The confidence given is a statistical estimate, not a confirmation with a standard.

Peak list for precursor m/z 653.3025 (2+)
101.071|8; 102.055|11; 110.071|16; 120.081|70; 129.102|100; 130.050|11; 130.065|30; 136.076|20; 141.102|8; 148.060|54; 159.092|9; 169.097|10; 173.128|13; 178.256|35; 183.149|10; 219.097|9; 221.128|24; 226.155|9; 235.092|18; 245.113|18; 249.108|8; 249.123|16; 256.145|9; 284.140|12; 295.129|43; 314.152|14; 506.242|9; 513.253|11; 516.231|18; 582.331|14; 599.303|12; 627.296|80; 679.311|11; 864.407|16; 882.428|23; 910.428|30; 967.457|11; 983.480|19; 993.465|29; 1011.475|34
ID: RNNQNPWTFE - 0.99
Calculated monoisotopic mass: 1304.5898 Da
Share of listed intensity explained: 60%
Bonds covered: 5 of 9
Precursor neutral mass: 1304.590 Da
Annotation: imm Q = 101.071 | imm E = 102.055 | imm F = 120.081 | y1-H2O = 130.050 | y1 = 148.060 | imm W = 159.092 | internal-TF-CO = 221.128 | internal-TF = 249.123 | internal-PW-CO = 256.145 | internal-PW = 284.140 | y2 = 295.129 | b5(2+) = 314.152 | b8(2+) = 506.242 | b4 = 513.253 | a5 = 599.303 | b5 = 627.296 | y5 = 679.311 | a7 = 882.428 | b7 = 910.428 | a8 = 983.480 | b8-H2O = 993.465 | b8 = 1011.475

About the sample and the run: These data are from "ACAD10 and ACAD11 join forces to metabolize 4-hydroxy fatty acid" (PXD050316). The biological source of the sample is Homo sapiens. Conditions of this sample: material: cell lysate affinity pull-down; extract: anti-HA pull-down. Protease for the digest: Glu-C. The spectra come from Orbitrap Fusion Lumos, and fragmentation was by HCD.